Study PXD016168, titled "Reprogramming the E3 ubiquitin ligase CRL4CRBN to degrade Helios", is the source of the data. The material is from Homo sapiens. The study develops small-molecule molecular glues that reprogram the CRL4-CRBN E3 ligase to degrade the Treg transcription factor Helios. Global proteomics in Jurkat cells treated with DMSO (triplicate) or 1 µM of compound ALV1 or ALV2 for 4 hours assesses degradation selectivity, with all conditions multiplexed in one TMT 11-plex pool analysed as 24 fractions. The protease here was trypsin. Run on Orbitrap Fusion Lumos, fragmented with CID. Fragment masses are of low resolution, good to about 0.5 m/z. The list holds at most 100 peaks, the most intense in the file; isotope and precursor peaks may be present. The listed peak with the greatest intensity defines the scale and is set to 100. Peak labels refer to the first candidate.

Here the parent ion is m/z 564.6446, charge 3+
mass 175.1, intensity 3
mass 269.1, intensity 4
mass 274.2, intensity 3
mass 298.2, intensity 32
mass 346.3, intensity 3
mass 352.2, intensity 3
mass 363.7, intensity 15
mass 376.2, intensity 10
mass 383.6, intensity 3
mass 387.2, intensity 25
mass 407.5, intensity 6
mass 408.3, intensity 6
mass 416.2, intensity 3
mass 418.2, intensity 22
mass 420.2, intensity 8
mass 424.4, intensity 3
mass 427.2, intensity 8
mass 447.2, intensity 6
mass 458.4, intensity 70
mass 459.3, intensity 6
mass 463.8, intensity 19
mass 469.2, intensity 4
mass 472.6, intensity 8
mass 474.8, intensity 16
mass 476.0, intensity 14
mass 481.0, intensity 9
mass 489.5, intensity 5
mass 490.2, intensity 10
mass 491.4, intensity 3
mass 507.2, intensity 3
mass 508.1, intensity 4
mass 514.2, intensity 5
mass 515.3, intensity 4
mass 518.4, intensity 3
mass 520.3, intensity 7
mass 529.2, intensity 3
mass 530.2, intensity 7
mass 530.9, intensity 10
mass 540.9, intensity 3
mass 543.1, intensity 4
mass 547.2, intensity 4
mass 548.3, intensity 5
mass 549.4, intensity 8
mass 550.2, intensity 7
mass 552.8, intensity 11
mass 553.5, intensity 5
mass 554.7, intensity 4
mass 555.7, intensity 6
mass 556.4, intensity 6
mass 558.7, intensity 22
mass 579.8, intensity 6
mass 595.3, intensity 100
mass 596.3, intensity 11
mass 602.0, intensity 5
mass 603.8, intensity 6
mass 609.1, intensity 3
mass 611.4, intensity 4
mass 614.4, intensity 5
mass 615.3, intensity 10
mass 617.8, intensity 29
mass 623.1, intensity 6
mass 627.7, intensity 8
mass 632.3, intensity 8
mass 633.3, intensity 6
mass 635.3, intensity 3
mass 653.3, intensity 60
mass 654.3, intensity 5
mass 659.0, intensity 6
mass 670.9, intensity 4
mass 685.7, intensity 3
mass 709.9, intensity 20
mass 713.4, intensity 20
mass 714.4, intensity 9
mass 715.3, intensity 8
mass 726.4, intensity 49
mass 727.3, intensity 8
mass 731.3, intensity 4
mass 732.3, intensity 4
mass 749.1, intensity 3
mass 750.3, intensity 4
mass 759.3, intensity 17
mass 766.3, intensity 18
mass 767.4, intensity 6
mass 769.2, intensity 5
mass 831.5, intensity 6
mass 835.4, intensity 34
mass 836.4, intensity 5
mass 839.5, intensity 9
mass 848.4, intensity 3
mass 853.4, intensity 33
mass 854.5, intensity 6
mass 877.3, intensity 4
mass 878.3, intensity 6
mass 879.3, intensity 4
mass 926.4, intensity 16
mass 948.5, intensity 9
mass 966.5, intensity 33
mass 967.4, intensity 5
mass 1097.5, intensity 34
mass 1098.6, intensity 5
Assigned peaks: y1 +R (175.1), y2 +V (274.2), y3 +I (387.2), y4 +A (458.4), y5 +H (595.3), y5^2 (298.2), y6 +M (726.4), y6^2 (363.7), y7 +L (839.5), y7^2 (420.2), y8 +S (926.4), y8^2 (463.8), y9^2 +L (520.3), b2 +(tmt)-ME (490.2), b4 +YL (766.3), b5 +S (853.4), b5^2 (427.2), b6 +L (966.5), b7 +M (1097.5), b8^2 +H (617.8), b10^2 +AI (709.9), b11^2 +V (759.3), b3-H2O (635.3), b5-H2O (835.4), b6-H2O (948.5), b6-H2O^2 (474.8), b3 or b9^2 (653.3), precursor-H2O^3 (558.7), y4 M+1 (459.3), b2 M+1 (491.4), y5 M+1 (596.3), y6 M+1 (727.3), b4 M+1 (767.4), b5-H2O M+1 (836.4), b5 M+1 (854.5), b6 M+1 (967.4), b7 M+1 (1098.6)
Likeliest peptide: (tmt)-MEYLSLMHAIVR
Estimated probability: 0.99
Elemental formula: C73[13C]4H127N18[15N]O19S2 | Mass error: +1.1 ppm | Share of listed intensity explained: 67% | Bonds covered: 10 of 11 | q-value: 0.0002 | From protein: NCK-interacting protein with SH3 domain (NCKIPSD, Q9NZQ3) | Location: 658-669 | Organism: Homo sapiens | Observed mass: 1690.912 Da | Order taken from the database: M1-E2